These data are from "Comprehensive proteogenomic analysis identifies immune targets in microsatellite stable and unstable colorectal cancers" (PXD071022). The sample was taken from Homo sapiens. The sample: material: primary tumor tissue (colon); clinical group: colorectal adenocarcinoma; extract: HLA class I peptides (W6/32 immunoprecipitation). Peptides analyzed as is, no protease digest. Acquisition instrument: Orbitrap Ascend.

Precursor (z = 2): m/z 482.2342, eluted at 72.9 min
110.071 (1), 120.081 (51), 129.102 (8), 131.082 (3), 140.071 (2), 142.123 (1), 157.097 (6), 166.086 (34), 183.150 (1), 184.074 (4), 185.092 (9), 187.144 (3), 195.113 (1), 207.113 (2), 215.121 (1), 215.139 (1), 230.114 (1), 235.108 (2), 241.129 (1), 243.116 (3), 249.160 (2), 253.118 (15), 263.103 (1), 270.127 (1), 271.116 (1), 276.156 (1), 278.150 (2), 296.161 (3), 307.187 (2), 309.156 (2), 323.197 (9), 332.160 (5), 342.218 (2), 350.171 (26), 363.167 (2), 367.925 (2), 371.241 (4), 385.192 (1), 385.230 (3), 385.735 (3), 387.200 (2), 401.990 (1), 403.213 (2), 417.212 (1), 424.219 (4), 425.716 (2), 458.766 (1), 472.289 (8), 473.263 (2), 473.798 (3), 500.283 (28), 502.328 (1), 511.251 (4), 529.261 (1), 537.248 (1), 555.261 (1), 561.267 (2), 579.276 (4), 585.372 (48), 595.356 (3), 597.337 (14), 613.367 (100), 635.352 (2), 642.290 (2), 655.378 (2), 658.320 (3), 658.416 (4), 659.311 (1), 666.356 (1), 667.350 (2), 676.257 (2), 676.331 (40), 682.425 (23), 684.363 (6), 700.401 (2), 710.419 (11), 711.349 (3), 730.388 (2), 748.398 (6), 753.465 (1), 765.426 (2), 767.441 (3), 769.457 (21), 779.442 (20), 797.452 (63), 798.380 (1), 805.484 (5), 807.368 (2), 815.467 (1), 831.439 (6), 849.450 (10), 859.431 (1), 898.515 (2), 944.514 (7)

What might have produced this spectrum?
GVMPPTQSF [0.99]

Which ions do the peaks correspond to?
{"120.081": "imm(F)", "676.331": "y_6", "166.086": "y_1", "253.118": "y_2", "129.102": "a_2", "157.097": "b_2", "424.219": "int. PPTQ", "511.251": "int. PPTQS", "579.276": "y_5", "658.320": "y_6-H2O", "711.349": "b_7", "296.161": "int. PPT", "235.108": "y_2-H2O", "363.167": "y_3-H2O", "278.150": "int. PPT-H2O", "807.368": "y_7", "561.267": "y_5-H2O", "385.192": "b_4", "798.380": "b_8", "270.127": "b_3-H2O", "659.311": "y_6-NH3"}

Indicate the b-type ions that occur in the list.
b2, b4, b7 and b8.

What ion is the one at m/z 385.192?
m/z 385.192, ion b_4, the first 4 residues (GVMP), charge 1+.

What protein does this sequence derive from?
ERBB receptor feedback inhibitor 1 (ERRFI1, Q9UJM3), residues 344 to 352.